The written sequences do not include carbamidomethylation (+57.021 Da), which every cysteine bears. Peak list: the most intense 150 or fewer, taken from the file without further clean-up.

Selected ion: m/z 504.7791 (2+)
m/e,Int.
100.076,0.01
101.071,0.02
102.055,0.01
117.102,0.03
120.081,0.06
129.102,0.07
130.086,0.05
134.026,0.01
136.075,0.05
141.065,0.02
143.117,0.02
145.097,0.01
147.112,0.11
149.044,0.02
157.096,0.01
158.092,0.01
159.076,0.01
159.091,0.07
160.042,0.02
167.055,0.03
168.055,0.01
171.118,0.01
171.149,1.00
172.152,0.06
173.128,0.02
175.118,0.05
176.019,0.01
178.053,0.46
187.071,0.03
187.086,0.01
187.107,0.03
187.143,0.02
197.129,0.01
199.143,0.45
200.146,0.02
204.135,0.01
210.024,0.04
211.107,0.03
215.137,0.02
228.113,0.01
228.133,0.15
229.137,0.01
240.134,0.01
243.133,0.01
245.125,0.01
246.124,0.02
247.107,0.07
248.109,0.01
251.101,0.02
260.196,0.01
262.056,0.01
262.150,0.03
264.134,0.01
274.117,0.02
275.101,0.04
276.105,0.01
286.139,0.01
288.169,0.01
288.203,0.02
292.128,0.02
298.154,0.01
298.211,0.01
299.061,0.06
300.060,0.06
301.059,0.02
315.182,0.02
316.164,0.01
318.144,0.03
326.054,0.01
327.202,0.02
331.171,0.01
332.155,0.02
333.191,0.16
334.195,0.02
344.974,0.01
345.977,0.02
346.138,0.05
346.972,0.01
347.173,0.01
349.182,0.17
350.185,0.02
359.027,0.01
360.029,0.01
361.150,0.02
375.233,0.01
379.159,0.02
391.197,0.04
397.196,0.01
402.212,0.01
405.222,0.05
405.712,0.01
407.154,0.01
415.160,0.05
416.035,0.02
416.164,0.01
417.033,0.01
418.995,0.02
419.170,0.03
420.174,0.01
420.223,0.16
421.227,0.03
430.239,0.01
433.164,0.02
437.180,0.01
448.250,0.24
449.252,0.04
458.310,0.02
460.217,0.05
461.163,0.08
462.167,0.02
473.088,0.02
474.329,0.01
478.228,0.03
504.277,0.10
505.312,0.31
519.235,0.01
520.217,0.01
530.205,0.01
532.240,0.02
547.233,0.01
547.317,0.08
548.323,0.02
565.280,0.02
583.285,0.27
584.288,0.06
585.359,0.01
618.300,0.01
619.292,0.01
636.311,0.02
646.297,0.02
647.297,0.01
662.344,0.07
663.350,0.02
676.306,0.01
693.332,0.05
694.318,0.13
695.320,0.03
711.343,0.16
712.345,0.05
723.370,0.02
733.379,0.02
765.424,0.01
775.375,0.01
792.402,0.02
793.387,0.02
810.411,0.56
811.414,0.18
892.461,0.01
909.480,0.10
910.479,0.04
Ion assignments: 147.112: y1 +K, 333.191: y2 +W, 420.223: y3 +S, 583.285: y4 +Y, 711.343: y5 +Q, 810.411: y6 +V, 405.712: y6 2+, 909.480: y7 +V, 199.143: b2 +VV, 298.211: b3 +V, 129.102: y1-H2O, 130.086: y1-NH3, 315.182: y2-H2O, 316.164: y2-NH3, 402.212: y3-H2O, 565.280: y4-H2O, 693.332: y5-H2O, 694.318: y5-NH3, 347.173: y5-H2O 2+, 792.402: y6-H2O, 793.387: y6-NH3, 397.196: y6-NH3 2+, 892.461: y7-NH3, 171.149: a2, 228.133: int(VQ), 246.124: int(SW-CO), 251.101: int(YS), 264.134: int(QY-CO), 274.117: int(SW), 292.128: int(QY), 327.202: int(VVQ), 361.150: int(QYS-H2O), 379.159: int(QYS), 391.197: int(VQY), 419.170: int(YSW-H2O), 437.180: int(YSW), 478.228: int(VQYS), 101.071: imm. Q, 136.075: imm. Y, 159.091: imm. W, 172.152: a2 M+1, 200.146: b2 M+1, 229.137: int(VQ) M+1, 334.195: y2 M+1, 420.174: int(YSW-H2O) M+1, 421.227: y3 M+1, 584.288: y4 M+1, 695.320: y5-NH3 M+1, 712.345: y5 M+1, 811.414: y6 M+1, 910.479: y7 M+1
Peptide matches:
1. VVVQYSWK - 0.99
Formula: C49H73N11O12 | Intensity explained: 58% | Bonds covered: 7 of 7 | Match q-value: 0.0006 | Residues whose order the peaks leave open: none

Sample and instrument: Species in the dataset: Dictyostelium discoideum and Salmonella enterica subsp. enterica serovar Typhimurium str. 14028S. Sample details: fraction: gel slice 1. The peptides come from proteins digested with trypsin. Peptides were fragmented with HCD and the spectra were recorded on Q Exactive.